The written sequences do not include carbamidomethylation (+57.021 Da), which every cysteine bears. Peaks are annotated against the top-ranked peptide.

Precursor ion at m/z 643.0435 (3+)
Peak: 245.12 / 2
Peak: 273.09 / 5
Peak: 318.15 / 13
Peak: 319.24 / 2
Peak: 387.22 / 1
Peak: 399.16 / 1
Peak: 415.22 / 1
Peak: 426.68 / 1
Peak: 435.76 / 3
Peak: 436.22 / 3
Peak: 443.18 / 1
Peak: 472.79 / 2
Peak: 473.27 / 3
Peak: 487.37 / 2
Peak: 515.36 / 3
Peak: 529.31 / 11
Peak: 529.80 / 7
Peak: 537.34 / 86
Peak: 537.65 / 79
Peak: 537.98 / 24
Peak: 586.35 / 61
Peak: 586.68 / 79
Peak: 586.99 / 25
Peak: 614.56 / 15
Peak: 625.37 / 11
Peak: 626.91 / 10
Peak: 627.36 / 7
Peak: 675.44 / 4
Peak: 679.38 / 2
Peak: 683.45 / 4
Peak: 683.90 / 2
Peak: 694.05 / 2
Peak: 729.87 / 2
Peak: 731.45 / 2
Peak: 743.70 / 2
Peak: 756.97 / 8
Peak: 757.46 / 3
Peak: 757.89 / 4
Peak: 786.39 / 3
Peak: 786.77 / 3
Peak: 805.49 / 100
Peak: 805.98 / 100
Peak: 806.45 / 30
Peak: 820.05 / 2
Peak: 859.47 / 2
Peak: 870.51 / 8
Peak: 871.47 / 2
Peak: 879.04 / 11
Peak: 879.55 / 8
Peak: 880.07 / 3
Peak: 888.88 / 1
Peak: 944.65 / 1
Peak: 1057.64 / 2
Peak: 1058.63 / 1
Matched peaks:
870.51 → y8
435.76 → y8^2
683.45 → y12^2
756.97 → y13^2 +F
805.49 → y14^2 +P
537.34 → y14^3
879.04 → y15^2 +F
586.68 → y15^3
318.15 → b3 +GLF
675.44 → b6 +PFI
944.65 → b8 +LR
472.79 → b8^2
1057.64 → b9 +L
529.31 → b9^2
245.12 → y2-17
871.47 → y8 13C
1058.63 → b9 13C
Top candidate: GLFPFILRLPDSPLVSR
How sure: 99%
Mods: none | Chemical formula: C92H147N23O22 | Precursor mass error: -0.2 ppm | Bonds covered: 7 of 16

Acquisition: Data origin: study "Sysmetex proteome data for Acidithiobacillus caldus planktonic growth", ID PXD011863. In terms of species, the sample is from Acidithiobacillus caldus. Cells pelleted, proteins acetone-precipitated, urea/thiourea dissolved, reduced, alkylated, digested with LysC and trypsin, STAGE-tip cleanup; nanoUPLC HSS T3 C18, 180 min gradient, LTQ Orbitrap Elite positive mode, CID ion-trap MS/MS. Experimental condition: material: planktonic cells. Protease: trypsin. MS/MS acquired on LTQ Orbitrap Elite. MS2 resolution: low (0.5 m/z tolerance).